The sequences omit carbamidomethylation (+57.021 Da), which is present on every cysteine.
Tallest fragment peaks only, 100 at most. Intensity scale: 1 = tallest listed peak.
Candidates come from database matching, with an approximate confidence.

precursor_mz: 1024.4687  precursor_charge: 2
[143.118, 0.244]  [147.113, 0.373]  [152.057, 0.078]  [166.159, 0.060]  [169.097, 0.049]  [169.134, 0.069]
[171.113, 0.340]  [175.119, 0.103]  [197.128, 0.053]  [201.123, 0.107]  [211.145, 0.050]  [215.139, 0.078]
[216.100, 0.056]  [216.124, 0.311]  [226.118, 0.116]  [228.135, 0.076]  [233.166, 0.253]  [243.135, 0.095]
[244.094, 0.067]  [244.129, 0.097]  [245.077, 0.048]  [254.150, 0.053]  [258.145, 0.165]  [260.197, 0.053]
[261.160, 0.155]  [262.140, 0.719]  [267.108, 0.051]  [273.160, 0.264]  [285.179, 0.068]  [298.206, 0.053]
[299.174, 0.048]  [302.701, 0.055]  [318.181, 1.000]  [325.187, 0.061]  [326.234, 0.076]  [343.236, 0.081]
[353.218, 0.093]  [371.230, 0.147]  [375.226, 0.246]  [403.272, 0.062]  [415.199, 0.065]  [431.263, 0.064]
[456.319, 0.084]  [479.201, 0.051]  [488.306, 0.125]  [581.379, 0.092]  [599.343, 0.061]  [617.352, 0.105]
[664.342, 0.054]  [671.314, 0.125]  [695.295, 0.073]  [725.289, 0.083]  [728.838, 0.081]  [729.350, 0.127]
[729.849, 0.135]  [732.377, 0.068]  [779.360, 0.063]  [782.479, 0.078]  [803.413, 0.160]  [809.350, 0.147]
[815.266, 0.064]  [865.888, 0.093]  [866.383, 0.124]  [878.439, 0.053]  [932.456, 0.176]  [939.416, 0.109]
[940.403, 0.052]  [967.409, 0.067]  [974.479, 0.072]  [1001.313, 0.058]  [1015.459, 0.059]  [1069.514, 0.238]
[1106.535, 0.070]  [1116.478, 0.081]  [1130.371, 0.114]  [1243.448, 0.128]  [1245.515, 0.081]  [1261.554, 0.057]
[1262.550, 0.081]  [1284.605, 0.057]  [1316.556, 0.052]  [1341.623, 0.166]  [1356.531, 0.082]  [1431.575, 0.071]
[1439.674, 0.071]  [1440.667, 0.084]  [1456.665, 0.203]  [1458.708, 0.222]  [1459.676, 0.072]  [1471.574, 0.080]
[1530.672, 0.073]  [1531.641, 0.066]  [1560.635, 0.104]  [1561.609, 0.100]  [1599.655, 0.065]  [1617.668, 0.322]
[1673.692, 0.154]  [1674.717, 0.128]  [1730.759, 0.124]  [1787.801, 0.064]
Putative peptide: no reliable match

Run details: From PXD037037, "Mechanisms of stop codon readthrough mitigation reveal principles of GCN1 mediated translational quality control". The study covers Caenorhabditis elegans and Homo sapiens. Proteins were digested with trypsin. How were the spectra acquired? On Q Exactive HF, using HCD.